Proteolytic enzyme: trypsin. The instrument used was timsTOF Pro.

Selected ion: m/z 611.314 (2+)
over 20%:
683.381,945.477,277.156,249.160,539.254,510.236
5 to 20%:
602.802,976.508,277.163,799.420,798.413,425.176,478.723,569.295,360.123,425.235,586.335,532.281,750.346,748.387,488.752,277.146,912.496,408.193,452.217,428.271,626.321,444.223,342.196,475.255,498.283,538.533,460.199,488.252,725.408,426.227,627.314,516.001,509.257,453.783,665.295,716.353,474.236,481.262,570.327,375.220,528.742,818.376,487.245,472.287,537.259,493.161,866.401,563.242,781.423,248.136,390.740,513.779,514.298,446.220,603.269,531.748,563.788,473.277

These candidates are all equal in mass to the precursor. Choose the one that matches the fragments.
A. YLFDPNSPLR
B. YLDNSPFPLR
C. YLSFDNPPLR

The answer is YLFDPNSPLR, option A. For the b and y ions, the match counts are 9 for A, 2 for B and 2 for C.

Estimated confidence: firm
Labelled peaks: y6 (683.381), y8 (945.477), b2 (277.156), a2 (249.160), b4 (539.254), p-NH3 2+ (602.802), y7 iso1 (799.420), y7 (798.413), y5-NH3 (569.295), y5 (586.335), b6 (750.346), y6 2+ (342.196), y4 (472.287)